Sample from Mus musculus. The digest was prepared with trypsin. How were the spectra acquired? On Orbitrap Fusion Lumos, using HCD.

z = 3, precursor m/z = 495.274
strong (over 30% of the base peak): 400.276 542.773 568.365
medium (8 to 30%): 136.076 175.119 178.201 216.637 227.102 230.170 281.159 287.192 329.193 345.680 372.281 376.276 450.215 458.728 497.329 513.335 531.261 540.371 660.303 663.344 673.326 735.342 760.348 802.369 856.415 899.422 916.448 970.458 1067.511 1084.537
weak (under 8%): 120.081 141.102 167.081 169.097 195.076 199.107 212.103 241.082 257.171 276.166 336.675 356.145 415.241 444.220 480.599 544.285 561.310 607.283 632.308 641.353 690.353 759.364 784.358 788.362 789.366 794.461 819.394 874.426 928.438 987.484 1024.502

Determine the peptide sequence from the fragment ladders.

With a charge of 3+, the precursor at m/z 495.274 amounts to 1482.800 Da as a neutral molecule.

y ions: C-terminus first, starting mass water plus a proton (19.018):
y1 175.119: +156.101 = R
y2 276.166: +101.047 = T
y4 561.310: +285.144 = a gap consistent with E + R, or V + W
y5 690.353: +129.043 = E
y6 819.394: +129.041 = E
y7 916.448: +97.054 = P
y8 987.484: +71.036 = A
y9 1084.537: +97.053 = P
Last y ion to MH+: 399.27 = a gap consistent with A + V, or G + L/I, after taking off the terminal +229.16

b ladder, starting at 1.007 for a proton, read from the N-terminus:
b1 287.192: +286.185 = G with the terminal +229.16
b2 400.276: +113.084 = L/I
b3 497.329: +97.053 = P
b4 568.365: +71.036 = A
b6 794.461: +226.096 = a gap consistent with E + P

From these steps alone: [TMT6plex]-GLPAPEE[285.144 Da]TR. I and L are not distinguished.

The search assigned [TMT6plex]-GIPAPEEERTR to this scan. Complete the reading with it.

285.144 Da is ER, whose residues add up to 285.144.
Calculated mass 1482.799 Da; observed 1482.800 Da.

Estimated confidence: 0.99
Identified fragments: 141.102 = internal PA-CO, 169.097 = internal PA, 175.119 = y1, 199.107 = internal PE-CO, 216.637 = y3^2+, 227.102 = internal PE, 230.170 = whole tag, 276.166 = y2, 281.159 = y4^2+, 287.192 = b1, 336.675 = y5-H2O^2+, 345.680 = y5^2+, 356.145 = internal PEE, 372.281 = a2, 400.276 = b2, 415.241 = y3-NH3, 450.215 = y7-NH3^2+, 458.728 = y7^2+, 497.329 = b3, 540.371 = a4, 542.773 = y9^2+, 544.285 = y4-NH3, 561.310 = y4, 568.365 = b4, 673.326 = y5-NH3, 690.353 = y5, 794.461 = b6, 802.369 = y6-NH3, 819.394 = y6, 899.422 = y7-NH3, 916.448 = y7, 970.458 = y8-NH3, 987.484 = y8, 1067.511 = y9-NH3, 1084.537 = y9